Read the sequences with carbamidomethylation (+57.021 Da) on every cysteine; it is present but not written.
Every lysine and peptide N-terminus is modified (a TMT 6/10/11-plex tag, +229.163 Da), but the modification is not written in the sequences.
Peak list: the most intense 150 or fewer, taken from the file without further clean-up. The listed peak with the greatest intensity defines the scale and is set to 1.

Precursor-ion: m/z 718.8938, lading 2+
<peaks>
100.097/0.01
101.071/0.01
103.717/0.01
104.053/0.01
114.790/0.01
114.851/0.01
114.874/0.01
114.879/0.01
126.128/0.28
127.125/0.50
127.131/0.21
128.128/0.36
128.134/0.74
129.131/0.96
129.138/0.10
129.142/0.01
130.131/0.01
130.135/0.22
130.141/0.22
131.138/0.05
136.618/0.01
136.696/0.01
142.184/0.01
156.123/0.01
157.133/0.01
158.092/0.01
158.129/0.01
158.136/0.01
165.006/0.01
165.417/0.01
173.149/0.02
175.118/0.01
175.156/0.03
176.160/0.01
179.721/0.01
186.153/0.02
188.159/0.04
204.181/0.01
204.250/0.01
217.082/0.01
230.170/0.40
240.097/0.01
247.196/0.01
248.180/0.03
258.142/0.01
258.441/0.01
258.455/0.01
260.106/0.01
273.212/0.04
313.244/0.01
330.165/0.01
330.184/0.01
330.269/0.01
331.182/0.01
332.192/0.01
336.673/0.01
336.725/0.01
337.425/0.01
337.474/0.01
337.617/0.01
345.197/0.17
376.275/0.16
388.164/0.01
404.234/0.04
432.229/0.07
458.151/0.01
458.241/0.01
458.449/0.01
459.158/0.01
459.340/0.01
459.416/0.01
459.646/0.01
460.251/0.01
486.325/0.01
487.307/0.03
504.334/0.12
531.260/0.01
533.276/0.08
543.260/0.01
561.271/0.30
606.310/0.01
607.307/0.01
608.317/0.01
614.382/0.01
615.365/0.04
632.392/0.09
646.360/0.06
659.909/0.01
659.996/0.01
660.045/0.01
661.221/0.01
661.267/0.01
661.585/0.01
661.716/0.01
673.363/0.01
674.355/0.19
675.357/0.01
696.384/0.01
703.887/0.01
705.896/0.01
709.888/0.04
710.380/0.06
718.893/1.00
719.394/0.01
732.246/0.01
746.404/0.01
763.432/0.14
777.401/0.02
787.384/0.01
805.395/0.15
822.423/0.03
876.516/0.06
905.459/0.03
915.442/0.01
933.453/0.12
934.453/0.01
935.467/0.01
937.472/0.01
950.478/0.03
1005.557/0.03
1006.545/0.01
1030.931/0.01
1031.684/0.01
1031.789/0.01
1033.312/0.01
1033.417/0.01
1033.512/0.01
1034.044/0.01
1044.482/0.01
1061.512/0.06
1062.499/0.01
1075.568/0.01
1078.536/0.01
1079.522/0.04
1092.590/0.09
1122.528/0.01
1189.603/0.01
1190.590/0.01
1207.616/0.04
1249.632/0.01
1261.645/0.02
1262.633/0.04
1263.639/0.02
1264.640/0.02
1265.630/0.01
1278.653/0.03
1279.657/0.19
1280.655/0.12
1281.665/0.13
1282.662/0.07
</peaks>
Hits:
- DSEIMQQK - 0.99
Mods: only the fixed ones
Elemental formula: C55[13C]8H107N13[15N]2O20S
Mass error: -1.1 ppm
Backbone bonds with an ion: 7 of 7
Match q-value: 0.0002
Residues the ladder does not order: none
Peaks accounted for:
101.071,immonium Q
104.053,immonium M
126.128,reporter ion
127.125,reporter ion
127.131,reporter ion
128.128,reporter ion
128.134,reporter ion
129.131,reporter ion
129.138,reporter ion
129.142,reporter ion
130.131,reporter ion
130.135,reporter ion
130.141,reporter ion
131.138,reporter ion
217.082,SE internal
230.170,intact tag
260.106,MQ internal
330.165,SEI internal
345.197,b1
376.275,y1
388.164,MQQ internal
404.234,a2
432.229,b2
486.325,y2-H2O
487.307,y2-NH3
504.334,y2
533.276,a3
543.260,b3-H2O
561.271,b3
614.382,y3-H2O
615.365,y3-NH3
632.392,y3
646.360,a4
674.355,b4
675.357,b4 iso1
709.888,prec-H2O²⁺
710.380,prec-NH3²⁺
718.893,prec²⁺
719.394,prec²⁺ iso1
746.404,y4-NH3
763.432,y4
777.401,a5
787.384,b5-H2O
805.395,b5
876.516,y5
905.459,a6
915.442,b6-H2O
933.453,b6
934.453,b6 iso1
1005.557,y6
1033.512,a7
1044.482,b7-NH3
1061.512,b7
1075.568,y7-NH3
1092.590,y7

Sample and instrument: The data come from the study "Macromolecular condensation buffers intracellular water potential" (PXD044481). Source organism: Mus musculus. Conditions of this sample: material: primary lung fibroblasts; tmt channels: control, hypoosmotic, hyperosmotic, low temperature, high temperature (duplicates) mixed in one run. Proteolysis was carried out with trypsin. How were the spectra acquired? On Q Exactive, using HCD.